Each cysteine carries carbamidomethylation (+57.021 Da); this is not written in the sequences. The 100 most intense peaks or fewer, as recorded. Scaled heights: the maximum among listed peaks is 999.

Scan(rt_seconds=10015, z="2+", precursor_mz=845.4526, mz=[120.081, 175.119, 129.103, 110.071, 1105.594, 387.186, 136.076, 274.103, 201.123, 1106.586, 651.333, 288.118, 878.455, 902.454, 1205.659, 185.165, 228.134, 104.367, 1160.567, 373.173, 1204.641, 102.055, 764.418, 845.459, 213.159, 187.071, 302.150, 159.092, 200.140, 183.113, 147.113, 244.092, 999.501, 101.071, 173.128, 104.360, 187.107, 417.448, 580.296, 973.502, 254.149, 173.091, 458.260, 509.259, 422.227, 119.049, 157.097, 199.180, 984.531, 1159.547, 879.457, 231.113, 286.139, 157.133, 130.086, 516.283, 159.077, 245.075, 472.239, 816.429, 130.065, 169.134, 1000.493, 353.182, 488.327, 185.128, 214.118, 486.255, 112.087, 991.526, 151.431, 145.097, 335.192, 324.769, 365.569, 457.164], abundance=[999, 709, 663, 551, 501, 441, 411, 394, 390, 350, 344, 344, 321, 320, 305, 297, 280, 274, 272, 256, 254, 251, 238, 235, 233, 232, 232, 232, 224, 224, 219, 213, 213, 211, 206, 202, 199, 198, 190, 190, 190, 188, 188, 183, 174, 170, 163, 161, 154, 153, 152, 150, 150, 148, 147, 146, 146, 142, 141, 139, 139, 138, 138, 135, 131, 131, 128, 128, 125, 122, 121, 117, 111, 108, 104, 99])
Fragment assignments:
147.113	y1 +K
335.192	y3 +TS
422.227	y4 +S
509.259	y5 +S
580.296	y6 +A
651.333	y7 +A
764.418	y8 +I
878.455	y9 +N
991.526	y10 +L
1105.594	y11 +N
1204.641	y12 +V
201.123	b2 +LS
387.186	b4 +AD
486.255	b5 +V
129.103	y1-H2O
130.086	y1-NH3
183.113	b2-H2O
254.149	b3-H2O
173.128	a2
458.260	a5
845.459	precursor^2
274.103	SAD internal
286.139	ADV internal
373.173	SADV internal
879.457	y9 iso1
Match: LSADVVNLNIAASSTSK, 99%
Modified residues: none
Chemical formula: C71H124N20O27
Error: -2.3 ppm
Explained intensity: 36%
Bond coverage: 13 of 16
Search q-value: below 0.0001
Protein: Aspartate carbamoyltransferase catalytic subunit (pyrB, Q7WF77)
Location: 77-93
Neutral mass: 1688.891 Da
Residues whose order the peaks leave open: L1-S2, A3-D4, T15-S16

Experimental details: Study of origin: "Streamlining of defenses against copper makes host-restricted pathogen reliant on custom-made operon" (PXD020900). Sample: Bordetella bronchiseptica. French press lysis; ultracentrifugation into soluble and insoluble fractions; short SDS-PAGE stacking, one gel slice per sample, in-gel trypsin digestion; nanoLC C18 500 mm, 170 min gradient; Q Exactive HCD top-15 DDA. Sample details: material: cells; medium: Stainer-Scholte medium. Proteins were digested with trypsin. Measured on Q Exactive.